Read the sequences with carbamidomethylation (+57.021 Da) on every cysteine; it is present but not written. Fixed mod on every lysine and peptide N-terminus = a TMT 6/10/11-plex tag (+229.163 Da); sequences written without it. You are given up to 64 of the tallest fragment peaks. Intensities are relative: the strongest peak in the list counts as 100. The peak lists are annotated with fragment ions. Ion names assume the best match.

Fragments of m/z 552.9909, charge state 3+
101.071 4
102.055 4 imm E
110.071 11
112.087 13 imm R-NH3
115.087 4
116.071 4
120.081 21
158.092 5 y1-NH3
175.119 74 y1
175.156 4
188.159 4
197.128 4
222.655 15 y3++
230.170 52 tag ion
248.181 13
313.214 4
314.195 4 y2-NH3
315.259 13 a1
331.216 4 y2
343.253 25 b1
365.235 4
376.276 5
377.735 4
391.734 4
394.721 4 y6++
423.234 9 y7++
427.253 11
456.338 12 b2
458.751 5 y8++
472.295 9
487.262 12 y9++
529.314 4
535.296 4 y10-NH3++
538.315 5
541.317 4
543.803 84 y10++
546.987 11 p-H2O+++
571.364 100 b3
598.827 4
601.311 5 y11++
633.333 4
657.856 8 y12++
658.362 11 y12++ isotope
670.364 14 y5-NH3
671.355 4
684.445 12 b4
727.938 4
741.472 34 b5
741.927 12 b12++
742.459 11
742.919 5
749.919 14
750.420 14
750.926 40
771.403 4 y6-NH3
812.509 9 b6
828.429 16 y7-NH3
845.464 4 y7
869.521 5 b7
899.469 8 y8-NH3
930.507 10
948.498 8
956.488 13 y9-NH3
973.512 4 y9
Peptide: LLDIGAGTNEIRR, probability 0.99
Modified residues: only the fixed ones
Elemental formula: C68[13C]4H126N21[15N]O22
Cleavages seen: 10 of 12

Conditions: Species sampled: Qipengyuania flava. Sample conditions: strain: 21-3; genome: CP032228; material: cells; genotype: wild type; medium: 2216E marine broth in artificial seawater. Proteins were proteolysed with trypsin. Instrument: Q Exactive Plus (fragmentation by HCD).